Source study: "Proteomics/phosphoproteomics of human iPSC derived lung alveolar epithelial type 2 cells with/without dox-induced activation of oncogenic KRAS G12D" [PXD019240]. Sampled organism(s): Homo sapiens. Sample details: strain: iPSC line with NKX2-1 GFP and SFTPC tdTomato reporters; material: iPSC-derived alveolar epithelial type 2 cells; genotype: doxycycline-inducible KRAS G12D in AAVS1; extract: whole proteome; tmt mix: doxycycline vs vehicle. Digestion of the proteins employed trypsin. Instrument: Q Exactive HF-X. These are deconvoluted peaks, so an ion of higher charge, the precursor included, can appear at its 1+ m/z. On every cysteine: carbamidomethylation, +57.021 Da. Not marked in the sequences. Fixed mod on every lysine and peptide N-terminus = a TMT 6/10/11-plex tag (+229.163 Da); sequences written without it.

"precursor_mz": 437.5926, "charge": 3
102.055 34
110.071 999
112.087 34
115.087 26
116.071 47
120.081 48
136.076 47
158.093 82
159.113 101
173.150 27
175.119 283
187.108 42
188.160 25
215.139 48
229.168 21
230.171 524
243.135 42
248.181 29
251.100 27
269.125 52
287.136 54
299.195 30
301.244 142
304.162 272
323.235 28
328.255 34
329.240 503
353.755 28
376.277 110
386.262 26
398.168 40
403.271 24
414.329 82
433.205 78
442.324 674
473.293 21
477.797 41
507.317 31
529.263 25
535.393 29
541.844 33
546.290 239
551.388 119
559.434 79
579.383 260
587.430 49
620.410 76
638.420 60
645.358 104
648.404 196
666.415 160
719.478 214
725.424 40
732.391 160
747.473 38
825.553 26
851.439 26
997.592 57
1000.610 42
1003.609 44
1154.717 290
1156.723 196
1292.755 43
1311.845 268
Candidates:
  VIHSVLEER (0.99)
Chemical formula: C55[13C]4H100N15[15N]O17; Calculated monoisotopic mass: 1309.7557 Da; Precursor mass error: +0.2 ppm; Source protein: Bifunctional 3'-5' exonuclease/ATP-dependent helicase WRN (WRN, Q14191); Species: Homo sapiens; Neutral mass: 1309.756 Da
Peak assignments: 102.055 = immonium E, 110.071 = immonium H, 112.087 = immonium R-NH3, 158.093 = y1-NH3, 159.113 = internal-SV-CO, 175.119 = y1, 187.108 = internal-SV, 215.139 = internal-LE-CO, 230.171 = tag ion, 243.135 = internal-LE, 287.136 = y2-NH3, 301.244 = a1, 304.162 = y2, 329.240 = b1, 414.329 = a2, 433.205 = y3, 442.324 = b2, 529.263 = y4-NH3, 546.290 = y4, 551.388 = a3, 579.383 = b3, 638.420 = a4, 645.358 = y5, 648.404 = b4-H2O, 666.415 = b4, 732.391 = y6, 747.473 = b5-H2O, 851.439 = y7-H2O